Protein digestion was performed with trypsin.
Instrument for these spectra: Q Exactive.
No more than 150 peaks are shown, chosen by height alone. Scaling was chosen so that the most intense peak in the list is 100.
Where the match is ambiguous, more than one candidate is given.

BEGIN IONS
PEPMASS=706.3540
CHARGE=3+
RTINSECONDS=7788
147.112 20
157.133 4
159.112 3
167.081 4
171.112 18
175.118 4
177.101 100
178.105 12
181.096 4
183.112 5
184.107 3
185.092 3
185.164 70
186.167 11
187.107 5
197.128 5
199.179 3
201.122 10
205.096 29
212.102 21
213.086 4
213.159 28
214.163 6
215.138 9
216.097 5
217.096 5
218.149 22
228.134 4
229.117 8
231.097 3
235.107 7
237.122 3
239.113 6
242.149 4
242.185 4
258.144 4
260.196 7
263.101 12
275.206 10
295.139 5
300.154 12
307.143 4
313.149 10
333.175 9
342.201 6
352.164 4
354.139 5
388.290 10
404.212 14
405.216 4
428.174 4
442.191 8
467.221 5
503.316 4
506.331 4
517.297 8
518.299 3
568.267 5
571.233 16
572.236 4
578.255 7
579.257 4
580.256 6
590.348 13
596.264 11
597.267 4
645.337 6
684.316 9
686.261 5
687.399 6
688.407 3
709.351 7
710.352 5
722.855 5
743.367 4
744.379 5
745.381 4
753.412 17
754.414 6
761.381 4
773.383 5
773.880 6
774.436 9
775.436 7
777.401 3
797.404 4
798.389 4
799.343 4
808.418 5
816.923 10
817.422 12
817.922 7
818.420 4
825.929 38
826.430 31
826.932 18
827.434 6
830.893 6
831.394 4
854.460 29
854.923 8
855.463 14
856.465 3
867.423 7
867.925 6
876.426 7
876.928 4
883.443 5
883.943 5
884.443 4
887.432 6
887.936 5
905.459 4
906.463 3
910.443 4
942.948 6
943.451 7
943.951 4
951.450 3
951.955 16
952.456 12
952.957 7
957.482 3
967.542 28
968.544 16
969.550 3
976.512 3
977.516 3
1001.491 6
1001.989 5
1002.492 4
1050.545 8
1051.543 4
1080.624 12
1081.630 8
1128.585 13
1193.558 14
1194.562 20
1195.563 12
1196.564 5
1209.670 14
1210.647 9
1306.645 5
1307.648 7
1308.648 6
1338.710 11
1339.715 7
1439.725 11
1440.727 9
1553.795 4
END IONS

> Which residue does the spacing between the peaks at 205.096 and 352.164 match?
With a residue mass of 147.068, phenylalanine (F) matches the gap of 147.068.

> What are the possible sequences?
GFFDPNTEEILTYSDLKK (confident, 99%)

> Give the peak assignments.
147.112 = y1, 275.206 = y2, 388.290 = y3, 503.316 = y4, 590.348 = y5, 753.412 = y6, 854.460 = y7, 967.542 = y8, 1080.624 = y9, 1209.670 = y10, 1338.710 = y11, 1553.795 = y13, 777.401 = y13^2+, 825.929 = y14^2+, 883.443 = y15^2+, 205.096 = b2, 352.164 = b3, 816.923 = y14-18^2+, 817.422 = y14-17^2+, 177.101 = a2, 295.139 = int. PNT-18, 313.149 = int. PNT, 428.174 = int. DPNT, 442.191 = int. PNTE, 571.233 = int. PNTEE, 684.316 = int. PNTEEI, 178.105 = a2 isotope, 572.236 = int. PNTEE isotope, 754.414 = y6 isotope, 817.922 = y14-17^2+ isotope, 818.420 = y14-17^2+ 2nd isotope, 826.430 = y14^2+ isotope, 826.932 = y14^2+ 2nd isotope, 827.434 = y14^2+ 3rd isotope, 855.463 = y7 isotope, 856.465 = y7 2nd isotope, 883.943 = y15^2+ isotope, 884.443 = y15^2+ 2nd isotope, 968.544 = y8 isotope, 969.550 = y8 2nd isotope, 1081.630 = y9 isotope, 1339.715 = y11 isotope

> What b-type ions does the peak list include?
b2 and b3.

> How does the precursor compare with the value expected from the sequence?
Compared with the calculated m/z (706.3528), the error amounts to +1.8 ppm.

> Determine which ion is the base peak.
Assignment for m/z 177.101: a2, i.e. the first 2 residues (GF), charge 1+, minus CO.

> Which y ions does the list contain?
y1, y2, y3, y4, y5, y6, y7, y8, y9, y10, y11, y13, y14 and y15.